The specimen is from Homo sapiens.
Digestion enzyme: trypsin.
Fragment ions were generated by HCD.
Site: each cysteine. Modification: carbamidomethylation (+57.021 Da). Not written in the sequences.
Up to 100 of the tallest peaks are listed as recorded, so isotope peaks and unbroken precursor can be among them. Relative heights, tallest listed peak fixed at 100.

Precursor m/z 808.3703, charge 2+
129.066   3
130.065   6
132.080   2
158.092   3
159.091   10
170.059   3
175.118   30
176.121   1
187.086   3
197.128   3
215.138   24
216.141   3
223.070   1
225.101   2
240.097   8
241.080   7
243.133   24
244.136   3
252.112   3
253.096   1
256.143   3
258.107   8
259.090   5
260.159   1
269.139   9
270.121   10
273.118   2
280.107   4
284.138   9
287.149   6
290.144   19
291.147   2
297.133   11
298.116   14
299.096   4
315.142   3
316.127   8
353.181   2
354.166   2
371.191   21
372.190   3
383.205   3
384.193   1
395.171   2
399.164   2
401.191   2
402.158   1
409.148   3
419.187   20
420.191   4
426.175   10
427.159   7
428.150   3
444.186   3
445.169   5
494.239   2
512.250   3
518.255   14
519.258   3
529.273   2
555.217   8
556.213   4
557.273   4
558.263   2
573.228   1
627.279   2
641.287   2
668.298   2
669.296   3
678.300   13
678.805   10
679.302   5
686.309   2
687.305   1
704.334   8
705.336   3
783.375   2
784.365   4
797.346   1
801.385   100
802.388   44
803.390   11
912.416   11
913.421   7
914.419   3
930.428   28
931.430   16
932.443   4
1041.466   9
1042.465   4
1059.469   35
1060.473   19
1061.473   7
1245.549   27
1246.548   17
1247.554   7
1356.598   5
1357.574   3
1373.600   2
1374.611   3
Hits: {"LEQWEEPWVEDR": "99%"}
Monoisotopic mass: 1614.7314 Da
Precursor mass error: -3.3 ppm
Intensity explained: 84%
Protein match: Zinc finger protein 707 (ZNF707, Q96C28)
Position in protein: 60-71
Organism: Homo sapiens
Peak identities:
158.092: y1-NH3
159.091: immonium W
175.118: y1
176.121: y1 iso1
215.138: a2
216.141: a2 iso1
240.097: int EQ-H2O
241.080: int EE-H2O
243.133: b2
244.136: b2 iso1
256.143: int PW-CO
258.107: int EQ
259.090: int EE
273.118: y2-NH3
284.138: int PW
287.149: int QW-CO
290.144: y2
291.147: y2 iso1
298.116: int WE-H2O
315.142: int QW
316.127: int WE
353.181: b3-H2O
354.166: b3-NH3
371.191: b3
372.190: b3 iso1
383.205: int PWV
402.158: y3-NH3
419.187: y3
420.191: y3 iso1
426.175: int EQW-H2O
427.159: int WEE-H2O
444.186: int EQW
445.169: int WEE
512.250: int EPWV
518.255: y4
519.258: y4 iso1
529.273: a4
557.273: b4
573.228: int EQWE
627.279: int PWVED
668.298: b5-H2O
678.300: y10-H2O++
678.805: y10-H2O++ iso1
679.302: y10-H2O++ iso2
686.309: b5
704.334: y5
705.336: y5 iso1
783.375: y6-H2O
784.365: y6-NH3
797.346: b6-H2O
801.385: y6
802.388: y6 iso1
803.390: y6 iso2
930.428: y7
931.430: y7 iso1
1041.466: y8-H2O
1042.465: y8-H2O iso1
1059.469: y8
1060.473: y8 iso1
1061.473: y8 iso2
1245.549: y9
1246.548: y9 iso1
1247.554: y9 iso2
1373.600: y10
1374.611: y10 iso1